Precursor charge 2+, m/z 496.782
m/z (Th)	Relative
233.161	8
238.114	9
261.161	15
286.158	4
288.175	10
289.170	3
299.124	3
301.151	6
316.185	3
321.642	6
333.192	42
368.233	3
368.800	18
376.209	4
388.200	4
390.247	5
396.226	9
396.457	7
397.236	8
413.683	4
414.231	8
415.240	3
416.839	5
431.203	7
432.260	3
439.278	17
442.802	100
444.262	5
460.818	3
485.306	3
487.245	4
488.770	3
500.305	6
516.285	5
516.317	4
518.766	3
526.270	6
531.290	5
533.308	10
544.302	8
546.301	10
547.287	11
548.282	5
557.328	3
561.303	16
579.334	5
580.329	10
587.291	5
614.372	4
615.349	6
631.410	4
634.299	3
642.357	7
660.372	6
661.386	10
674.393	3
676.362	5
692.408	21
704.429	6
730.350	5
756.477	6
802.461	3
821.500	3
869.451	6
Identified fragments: {"301.151": "b3", "333.192": "y2", "396.226": "b4-18", "414.231": "b4", "415.240": "y3-17", "432.260": "y3", "533.308": "a5", "561.303": "b5", "579.334": "y4", "642.357": "b6-18", "660.372": "b6", "692.408": "y5"}
Top candidate: DGKIFVWK - fairly confident
Bond coverage: 4 of 7
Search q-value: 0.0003

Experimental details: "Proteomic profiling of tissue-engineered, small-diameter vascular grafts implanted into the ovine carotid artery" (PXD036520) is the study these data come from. The sample was obtained from Ovis aries. The peptides result from digestion with trypsin. Instrument used: timsTOF Pro.